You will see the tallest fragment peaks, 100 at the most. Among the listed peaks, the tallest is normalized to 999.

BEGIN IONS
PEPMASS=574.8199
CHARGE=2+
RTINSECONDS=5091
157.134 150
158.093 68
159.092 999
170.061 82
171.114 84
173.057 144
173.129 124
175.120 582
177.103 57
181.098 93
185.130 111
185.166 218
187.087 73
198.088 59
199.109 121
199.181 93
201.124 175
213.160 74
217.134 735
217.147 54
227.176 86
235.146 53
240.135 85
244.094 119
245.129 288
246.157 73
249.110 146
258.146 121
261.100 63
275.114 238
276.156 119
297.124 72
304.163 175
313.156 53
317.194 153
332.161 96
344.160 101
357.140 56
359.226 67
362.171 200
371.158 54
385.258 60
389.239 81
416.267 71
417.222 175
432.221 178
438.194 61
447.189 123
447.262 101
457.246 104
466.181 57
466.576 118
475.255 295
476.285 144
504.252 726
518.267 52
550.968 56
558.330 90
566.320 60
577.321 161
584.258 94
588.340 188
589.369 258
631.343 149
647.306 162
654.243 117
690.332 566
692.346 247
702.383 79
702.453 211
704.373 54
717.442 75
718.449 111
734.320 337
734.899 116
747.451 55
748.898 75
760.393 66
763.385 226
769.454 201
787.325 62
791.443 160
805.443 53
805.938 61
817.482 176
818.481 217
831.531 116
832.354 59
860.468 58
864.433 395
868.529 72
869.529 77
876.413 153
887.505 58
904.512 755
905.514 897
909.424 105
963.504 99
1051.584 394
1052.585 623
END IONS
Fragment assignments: {"y1-NH3": 158.093, "y1": 175.120, "a2": 217.134, "b2": 245.129, "b3": 332.161, "b4": 447.189, "y4": 476.285, "y5": 589.369, "y6": 702.453, "y7": 817.482, "y8": 904.512, "y9": 1051.584}
Peptide matches: {"PFSDILTSIR": "very high, 99%"}
Theoretical neutral mass: 1147.6237 Da
Backbone bonds with an ion: 7 of 9
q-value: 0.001
Protein: Cytochrome b559 subunit alpha (psbE, P48268)
Location: 9-18

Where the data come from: Sample origin: Chlamydomonas reinhardtii. The peptides result from digestion with trypsin. Acquired on Orbitrap Exploris 480.